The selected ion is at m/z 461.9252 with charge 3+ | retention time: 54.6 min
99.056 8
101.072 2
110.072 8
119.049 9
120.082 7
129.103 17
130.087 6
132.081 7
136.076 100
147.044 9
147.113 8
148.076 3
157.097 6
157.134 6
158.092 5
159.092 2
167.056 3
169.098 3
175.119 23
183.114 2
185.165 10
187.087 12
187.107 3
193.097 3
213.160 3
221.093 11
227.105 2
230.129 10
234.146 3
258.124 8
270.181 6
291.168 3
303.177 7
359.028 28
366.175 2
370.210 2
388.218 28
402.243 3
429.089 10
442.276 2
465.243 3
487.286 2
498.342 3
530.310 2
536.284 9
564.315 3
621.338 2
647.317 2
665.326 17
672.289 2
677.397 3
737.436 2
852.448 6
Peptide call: YGVLVDHLVPGSK
Estimated probability: 0.99
Modifications: none; Formula: C64H102N16O18; Calculated mass: 1382.7558 Da; Error: -1.5 ppm; Share of listed intensity explained: 51%; Bonds covered: 8 of 12
Fragment matches: 110.07 (H immonium) | 129.10 (y1-H2O+) | 130.09 (y1-NH3+) | 136.08 (Y immonium) | 147.11 (y1+) | 157.10 (GV internal) | 185.17 (VL-CO internal) | 193.10 (a2+) | 213.16 (VL internal) | 221.09 (b2+) | 234.15 (y2+) | 270.18 (GVL internal) | 291.17 (y3+) | 366.18 (DHL internal) | 370.21 (y4-H2O+) | 388.22 (y4+) | 465.24 (LVDH internal) | 487.29 (y5+) | 737.44 (y7+) | 852.45 (y8+)

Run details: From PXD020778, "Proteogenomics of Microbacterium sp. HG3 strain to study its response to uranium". Biological source: Microbacterium sp. Digestion was done with trypsin. The measurements were made on Q Exactive HF.